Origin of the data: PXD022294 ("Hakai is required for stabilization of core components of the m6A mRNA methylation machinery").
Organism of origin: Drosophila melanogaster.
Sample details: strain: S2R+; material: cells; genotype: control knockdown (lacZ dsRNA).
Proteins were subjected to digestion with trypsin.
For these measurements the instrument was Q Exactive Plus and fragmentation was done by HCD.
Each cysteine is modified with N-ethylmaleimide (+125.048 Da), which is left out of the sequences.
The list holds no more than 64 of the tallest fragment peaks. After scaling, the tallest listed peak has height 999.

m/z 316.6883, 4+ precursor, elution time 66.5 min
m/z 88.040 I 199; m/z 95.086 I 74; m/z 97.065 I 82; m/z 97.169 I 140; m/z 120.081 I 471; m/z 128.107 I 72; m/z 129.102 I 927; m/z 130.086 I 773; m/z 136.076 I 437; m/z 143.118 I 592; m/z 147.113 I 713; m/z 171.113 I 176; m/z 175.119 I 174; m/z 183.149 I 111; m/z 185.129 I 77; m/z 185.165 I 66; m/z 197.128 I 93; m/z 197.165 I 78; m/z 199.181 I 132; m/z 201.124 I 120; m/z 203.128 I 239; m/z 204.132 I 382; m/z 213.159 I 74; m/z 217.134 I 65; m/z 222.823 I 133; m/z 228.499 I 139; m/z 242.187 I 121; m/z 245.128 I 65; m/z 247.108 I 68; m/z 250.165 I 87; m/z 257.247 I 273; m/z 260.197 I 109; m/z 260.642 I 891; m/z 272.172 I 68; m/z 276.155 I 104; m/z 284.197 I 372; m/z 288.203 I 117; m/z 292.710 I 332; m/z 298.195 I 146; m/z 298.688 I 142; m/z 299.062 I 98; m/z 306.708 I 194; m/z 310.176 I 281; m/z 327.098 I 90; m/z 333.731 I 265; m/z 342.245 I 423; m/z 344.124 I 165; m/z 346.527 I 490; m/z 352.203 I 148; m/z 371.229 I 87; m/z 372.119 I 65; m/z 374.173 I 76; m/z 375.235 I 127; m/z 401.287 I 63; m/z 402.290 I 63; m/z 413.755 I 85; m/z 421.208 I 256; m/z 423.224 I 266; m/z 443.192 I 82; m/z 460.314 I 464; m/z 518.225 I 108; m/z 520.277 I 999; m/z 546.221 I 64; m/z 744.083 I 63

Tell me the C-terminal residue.
It is lysine (K).

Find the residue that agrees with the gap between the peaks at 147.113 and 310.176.
Gap of 163.063 observed, consistent with residue mass 163.063 for tyrosine (Y).

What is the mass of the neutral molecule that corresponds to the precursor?
The calculation (m/z − 1.00728) × 4 returns 1262.724 Da.

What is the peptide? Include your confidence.
- KLKELVDQYK 99%

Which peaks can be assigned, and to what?
- y1-H2O, 129.102
- y1-NH3, 130.086
- y1, 147.113
- imm Y, 136.076
- y2, 310.176
- y3-NH3, 421.208
- imm D, 88.040
- b5²⁺, 306.708
- b5-NH3²⁺, 298.195
- b2, 242.187
- LKE internal, 371.229
- b4²⁺, 250.165
- b7²⁺, 413.755

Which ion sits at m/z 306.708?
The signal at m/z 306.708 is annotated b5²⁺: the first 5 residues (KLKEL), charge 2+.

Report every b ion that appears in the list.
b2, b4, b5 and b7.

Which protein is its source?
Staphylococcal nuclease domain-containing protein 1 (Tudor-SN, Q9W0S7), residues 889 to 898.

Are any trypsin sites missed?
2 found, after K1 and K3.